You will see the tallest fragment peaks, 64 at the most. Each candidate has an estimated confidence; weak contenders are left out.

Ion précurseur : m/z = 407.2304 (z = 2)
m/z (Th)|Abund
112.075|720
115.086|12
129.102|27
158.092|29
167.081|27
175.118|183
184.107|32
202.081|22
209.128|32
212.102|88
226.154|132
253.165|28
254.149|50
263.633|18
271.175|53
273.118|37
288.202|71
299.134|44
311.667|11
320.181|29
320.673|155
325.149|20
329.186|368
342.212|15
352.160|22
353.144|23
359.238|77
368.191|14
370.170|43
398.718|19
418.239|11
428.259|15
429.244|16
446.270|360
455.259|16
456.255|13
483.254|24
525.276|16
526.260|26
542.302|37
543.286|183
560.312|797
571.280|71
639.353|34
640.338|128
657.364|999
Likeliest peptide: (+27.99)-KPNSALR, leaning or K(+27.99)PNSALR, doubtful
Too few site-determining ions to place the modification firmly.
Precursor neutral mass: 812.446 Da
Fragment ions for the leading candidate:
657.364,y6
560.312,y5
329.186,y6^2+
446.270,y4
543.286,y5-17
175.118,y1
320.673,y6-17^2+
226.154,a2
640.338,y6-17
212.102,internal-PN
359.238,y3
288.202,y2
271.175,y2-17
254.149,b2
299.134,internal-PNS
370.170,internal-PNSA
273.118,internal-NSA
542.302,y5-18
184.107,internal-PN-28
158.092,y1-17
129.102,a1
526.260,b5
483.254,internal-PNSAL
202.081,internal-NS
398.718,precursor-17^2+
263.633,b5^2+
429.244,y4-17
428.259,y4-18
342.212,y3-17
368.191,b3

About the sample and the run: enzyme=trypsin. How were the spectra acquired? On Orbitrap Fusion Lumos, using HCD.